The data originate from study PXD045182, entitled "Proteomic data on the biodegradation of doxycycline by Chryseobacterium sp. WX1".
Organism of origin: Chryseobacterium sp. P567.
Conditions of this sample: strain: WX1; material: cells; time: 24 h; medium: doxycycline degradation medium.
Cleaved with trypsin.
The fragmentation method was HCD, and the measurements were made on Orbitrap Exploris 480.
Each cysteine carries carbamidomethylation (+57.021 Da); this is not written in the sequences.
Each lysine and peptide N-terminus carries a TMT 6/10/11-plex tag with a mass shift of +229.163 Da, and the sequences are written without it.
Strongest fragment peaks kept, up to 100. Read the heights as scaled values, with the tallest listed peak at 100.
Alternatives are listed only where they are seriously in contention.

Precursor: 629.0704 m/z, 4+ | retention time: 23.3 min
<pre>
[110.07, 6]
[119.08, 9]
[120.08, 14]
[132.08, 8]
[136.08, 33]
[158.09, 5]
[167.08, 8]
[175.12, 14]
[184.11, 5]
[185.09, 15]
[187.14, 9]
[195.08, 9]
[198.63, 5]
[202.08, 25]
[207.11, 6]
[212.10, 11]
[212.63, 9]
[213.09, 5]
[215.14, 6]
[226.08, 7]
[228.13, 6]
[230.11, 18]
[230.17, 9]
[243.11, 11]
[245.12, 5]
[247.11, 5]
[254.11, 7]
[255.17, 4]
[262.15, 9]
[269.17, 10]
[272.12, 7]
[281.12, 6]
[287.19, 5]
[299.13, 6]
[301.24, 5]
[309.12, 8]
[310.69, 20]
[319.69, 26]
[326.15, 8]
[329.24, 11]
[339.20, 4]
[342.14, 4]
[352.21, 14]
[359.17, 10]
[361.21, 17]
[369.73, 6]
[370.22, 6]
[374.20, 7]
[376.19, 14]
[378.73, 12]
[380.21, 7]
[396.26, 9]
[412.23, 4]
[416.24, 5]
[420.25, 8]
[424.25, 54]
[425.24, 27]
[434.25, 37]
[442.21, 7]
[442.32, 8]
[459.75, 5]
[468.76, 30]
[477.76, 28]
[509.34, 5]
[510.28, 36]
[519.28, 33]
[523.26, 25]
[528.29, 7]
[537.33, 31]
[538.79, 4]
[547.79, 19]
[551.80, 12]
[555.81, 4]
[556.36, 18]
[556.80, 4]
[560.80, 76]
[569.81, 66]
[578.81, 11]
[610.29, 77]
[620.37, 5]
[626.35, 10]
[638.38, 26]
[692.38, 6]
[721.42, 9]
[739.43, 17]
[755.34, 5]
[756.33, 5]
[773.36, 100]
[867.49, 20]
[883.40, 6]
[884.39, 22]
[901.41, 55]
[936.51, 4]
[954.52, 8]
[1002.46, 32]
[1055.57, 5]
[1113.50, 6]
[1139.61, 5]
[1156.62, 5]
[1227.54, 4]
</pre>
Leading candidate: GHLTTQSTTLNQTQYSFNSR, 99%
Monoisotopic mass: 2512.2509 Da; Bond coverage: 18 of 19; Neutral mass: 2512.252 Da; Residues whose order the peaks leave open: L10-N11
Annotated peaks: 773.36 is y6 | 610.29 is y5 | 569.81 is b9-H2O++ | 901.41 is y7 | 424.25 is b2 | 434.25 is b6++ | 136.08 is imm Y | 519.28 is b8-H2O++ | 1002.46 is y8 | 537.33 is b3 | 468.76 is b7-H2O++ | 477.76 is b7++ | 425.24 is b6-H2O++ | 319.69 is b4++ | 638.38 is b4 | 523.26 is y4 | 884.39 is y7-NH3 | 867.49 is b6 | 310.69 is b4-H2O++ | 230.11 is TQ internal | 361.21 is b5-H2O++ | 739.43 is b5 | 376.19 is y3 | 120.08 is imm F | 175.12 is y1 | 243.11 is NQ internal | 212.10 is TQ-H2O internal | 578.81 is b9++ | 626.35 is b10-H2O++ | 269.17 is b3++ | 359.17 is y3-NH3 | 230.17 is intact tag | 721.42 is b5-H2O | 187.14 is LT-CO internal | 262.15 is y2 | 396.26 is a2 | 212.63 is b2++ | 954.52 is b7 | 528.29 is b8++ | 442.21 is y7-H2O++ | 228.13 is LN internal | 883.40 is y7-H2O | 370.22 is b5++ | 692.38 is b11++ | 1113.50 is y9-NH3 | 215.14 is LT internal | 110.07 is imm H | 509.34 is a3 | 158.09 is y1-NH3 | 620.37 is b4-H2O | 1156.62 is b9 | 755.34 is y6-H2O | 756.33 is y6-NH3 | 1055.57 is b8 | 287.19 is b1 | 245.12 is y2-NH3 | 1227.54 is y10-NH3 | 936.51 is b7-H2O